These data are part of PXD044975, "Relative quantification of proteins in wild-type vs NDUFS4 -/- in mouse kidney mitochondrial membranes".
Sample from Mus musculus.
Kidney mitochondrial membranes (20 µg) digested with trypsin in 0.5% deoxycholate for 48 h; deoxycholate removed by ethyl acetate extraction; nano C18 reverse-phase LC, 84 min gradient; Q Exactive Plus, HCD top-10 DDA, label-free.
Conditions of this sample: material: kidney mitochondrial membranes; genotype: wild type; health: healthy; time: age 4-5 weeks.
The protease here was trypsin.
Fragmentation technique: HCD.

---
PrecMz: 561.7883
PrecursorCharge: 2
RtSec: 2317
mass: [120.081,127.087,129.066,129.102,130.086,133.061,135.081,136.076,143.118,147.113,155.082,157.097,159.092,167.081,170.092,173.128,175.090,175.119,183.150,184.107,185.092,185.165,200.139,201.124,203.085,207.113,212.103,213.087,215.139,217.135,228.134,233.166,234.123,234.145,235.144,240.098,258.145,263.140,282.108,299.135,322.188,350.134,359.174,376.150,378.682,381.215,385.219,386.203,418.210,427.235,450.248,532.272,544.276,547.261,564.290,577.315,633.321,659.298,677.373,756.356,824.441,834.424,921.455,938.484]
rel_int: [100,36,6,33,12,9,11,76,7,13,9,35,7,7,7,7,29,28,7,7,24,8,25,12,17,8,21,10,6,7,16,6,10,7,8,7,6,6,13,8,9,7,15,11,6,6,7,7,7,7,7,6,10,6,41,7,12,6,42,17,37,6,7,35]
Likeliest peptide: SPNFINQFR
Confidence: 0.99
Molecular formula: C51H75N15O14
Monoisotopic mass: 1121.5618 Da
Share of listed intensity explained: 49%
Bond coverage: 7 of 8
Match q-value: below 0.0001
Organism: Mus musculus
Precursor neutral mass: 1121.562 Da
Peak identities: 120.081 = immonium F, 157.097 = a2, 167.081 = b2-H2O, 175.119 = y1, 184.107 = PN-CO internal, 185.092 = b2, 200.139 = IN-CO internal, 212.103 = PN internal, 228.134 = IN internal, 282.108 = b3-NH3, 299.135 = b3, 322.188 = y2, 359.174 = PNF internal, 450.248 = y3, 547.261 = y4-NH3, 564.290 = y4, 677.373 = y5, 824.441 = y6, 921.455 = y7-NH3, 938.484 = y7